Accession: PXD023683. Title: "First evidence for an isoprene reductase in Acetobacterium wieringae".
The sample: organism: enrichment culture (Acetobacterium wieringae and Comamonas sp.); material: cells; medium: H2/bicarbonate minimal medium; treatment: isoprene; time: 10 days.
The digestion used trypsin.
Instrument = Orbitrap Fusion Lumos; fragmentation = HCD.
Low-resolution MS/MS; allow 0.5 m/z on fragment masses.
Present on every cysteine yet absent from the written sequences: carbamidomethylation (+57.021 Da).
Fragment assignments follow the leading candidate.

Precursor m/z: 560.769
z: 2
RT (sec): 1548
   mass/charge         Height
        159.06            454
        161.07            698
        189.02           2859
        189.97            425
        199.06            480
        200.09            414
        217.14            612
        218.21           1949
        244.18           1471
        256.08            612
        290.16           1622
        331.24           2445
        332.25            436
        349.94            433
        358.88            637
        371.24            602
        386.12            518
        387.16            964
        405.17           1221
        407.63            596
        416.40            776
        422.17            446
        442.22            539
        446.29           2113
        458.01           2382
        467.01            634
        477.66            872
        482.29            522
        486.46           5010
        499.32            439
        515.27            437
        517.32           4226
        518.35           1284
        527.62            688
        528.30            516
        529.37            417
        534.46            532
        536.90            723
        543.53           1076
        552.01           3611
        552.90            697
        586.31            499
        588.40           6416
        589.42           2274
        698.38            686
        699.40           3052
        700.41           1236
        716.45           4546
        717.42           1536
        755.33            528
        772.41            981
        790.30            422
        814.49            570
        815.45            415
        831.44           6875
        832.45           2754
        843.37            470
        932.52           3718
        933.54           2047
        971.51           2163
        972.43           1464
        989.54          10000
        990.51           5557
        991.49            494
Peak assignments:
218.21,y2
331.24,y3
446.29,y4
517.32,y5
588.40,y6
716.45,y7
358.88,y7²⁺
831.44,y8
416.40,y8²⁺
932.52,y9
989.54,y10
189.02,b2
290.16,b3
405.17,b4
790.30,b8
499.32,y5-H2O
698.38,y7-H2O
699.40,y7-NH3
814.49,y8-NH3
458.01,y9-H2O²⁺
971.51,y10-H2O
486.46,y10-H2O²⁺
387.16,b4-H2O
515.27,b5-H2O
586.31,b6-H2O
772.41,b8-H2O
161.07,a2
552.01,prec-H2O²⁺
518.35,y5 13C
589.42,y6 13C
700.41,y7-NH3 13C
717.42,y7 13C
832.45,y8 13C
933.54,y9 13C
972.43,y10-H2O 13C
990.51,y10 13C
Match: MGTDQAADLAK
Reliability: high
PTMs: none
Monoisotopic mass: 1119.5230 Da
Bonds covered: 9 of 10
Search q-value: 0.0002
Observed mass: 1119.523 Da